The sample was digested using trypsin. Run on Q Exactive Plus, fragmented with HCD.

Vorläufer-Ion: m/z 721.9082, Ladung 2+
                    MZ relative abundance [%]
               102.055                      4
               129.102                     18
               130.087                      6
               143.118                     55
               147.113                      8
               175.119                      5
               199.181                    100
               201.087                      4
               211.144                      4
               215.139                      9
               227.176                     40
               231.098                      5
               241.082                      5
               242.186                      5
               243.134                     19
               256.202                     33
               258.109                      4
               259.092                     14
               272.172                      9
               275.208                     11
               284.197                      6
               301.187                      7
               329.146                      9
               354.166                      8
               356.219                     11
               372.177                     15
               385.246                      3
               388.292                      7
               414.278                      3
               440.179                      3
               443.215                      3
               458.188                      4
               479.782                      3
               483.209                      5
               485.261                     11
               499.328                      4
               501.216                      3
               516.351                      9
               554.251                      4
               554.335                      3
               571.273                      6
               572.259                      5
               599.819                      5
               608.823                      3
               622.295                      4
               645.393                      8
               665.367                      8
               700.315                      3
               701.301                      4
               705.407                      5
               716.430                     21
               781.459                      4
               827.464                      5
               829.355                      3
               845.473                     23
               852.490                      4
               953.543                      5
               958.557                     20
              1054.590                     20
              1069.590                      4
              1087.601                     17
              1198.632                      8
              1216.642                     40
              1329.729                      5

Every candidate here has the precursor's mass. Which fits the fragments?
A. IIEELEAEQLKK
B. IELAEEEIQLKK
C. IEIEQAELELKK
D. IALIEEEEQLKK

Option: A; peptide: IIEELEAEQLKK.

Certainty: very strong
Fragment matches: 102.055 imm E, 129.102 y1-H2O, 130.087 y1-NH3, 147.113 y1, 199.181 a2, 201.087 internal-EA, 215.139 internal-IE-CO, 227.176 b2, 231.098 internal-EE-CO, 241.082 internal-EE-H2O, 242.186 internal-LK, 243.134 internal-IE, 258.109 internal-EQ, 259.092 internal-EE, 275.208 y2, 329.146 internal-AEQ, 354.166 internal-IEE-H2O, 356.219 b3, 372.177 internal-IEE, 388.292 y3, 443.215 internal-ELEA, 458.188 internal-EAEQ, 479.782 y8(2+), 485.261 b4, 499.328 y4-NH3, 501.216 internal-EELE, 516.351 y4, 599.819 y10-H2O(2+), 608.823 y10(2+), 645.393 y5, 665.367 y11(2+), 716.430 y6, 827.464 y7-H2O, 845.473 y7, 958.557 y8, 1069.590 y9-H2O, 1087.601 y9, 1198.632 y10-H2O, 1216.642 y10, 1329.729 y11